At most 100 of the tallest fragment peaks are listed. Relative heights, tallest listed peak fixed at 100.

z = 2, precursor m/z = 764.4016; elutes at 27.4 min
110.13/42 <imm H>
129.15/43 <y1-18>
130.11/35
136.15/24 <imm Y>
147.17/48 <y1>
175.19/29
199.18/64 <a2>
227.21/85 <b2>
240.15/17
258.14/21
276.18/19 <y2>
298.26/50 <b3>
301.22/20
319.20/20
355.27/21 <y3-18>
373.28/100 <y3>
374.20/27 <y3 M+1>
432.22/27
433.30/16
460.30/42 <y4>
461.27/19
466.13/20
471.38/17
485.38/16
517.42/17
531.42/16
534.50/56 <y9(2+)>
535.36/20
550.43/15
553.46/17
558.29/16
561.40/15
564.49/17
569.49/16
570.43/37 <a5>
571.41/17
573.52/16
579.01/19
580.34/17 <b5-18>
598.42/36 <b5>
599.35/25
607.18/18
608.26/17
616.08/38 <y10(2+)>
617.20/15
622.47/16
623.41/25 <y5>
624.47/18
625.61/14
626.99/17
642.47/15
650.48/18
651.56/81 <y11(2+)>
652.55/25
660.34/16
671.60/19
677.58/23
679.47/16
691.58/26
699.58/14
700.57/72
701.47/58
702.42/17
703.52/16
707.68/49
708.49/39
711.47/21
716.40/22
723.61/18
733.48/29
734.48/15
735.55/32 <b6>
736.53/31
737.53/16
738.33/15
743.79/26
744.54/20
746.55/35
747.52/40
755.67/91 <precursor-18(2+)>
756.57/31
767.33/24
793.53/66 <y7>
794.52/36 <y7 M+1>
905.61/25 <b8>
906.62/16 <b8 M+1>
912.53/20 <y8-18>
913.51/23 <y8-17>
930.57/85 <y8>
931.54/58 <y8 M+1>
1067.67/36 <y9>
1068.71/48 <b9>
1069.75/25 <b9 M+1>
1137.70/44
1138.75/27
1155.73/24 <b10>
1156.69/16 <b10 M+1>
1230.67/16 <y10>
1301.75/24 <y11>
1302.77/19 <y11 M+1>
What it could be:
1. LLAYHHGLYSPEK | high
PTMs: none
Bonds covered: 10 of 12
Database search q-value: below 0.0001

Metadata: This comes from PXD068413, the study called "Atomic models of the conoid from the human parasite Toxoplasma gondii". This sample is of Toxoplasma gondii origin. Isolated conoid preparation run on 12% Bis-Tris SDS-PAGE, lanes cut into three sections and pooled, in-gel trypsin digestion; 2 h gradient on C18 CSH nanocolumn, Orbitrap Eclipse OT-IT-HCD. The protease here was trypsin. These spectra were measured on Orbitrap Eclipse. Low-resolution MS/MS; allow 0.5 m/z on fragment masses.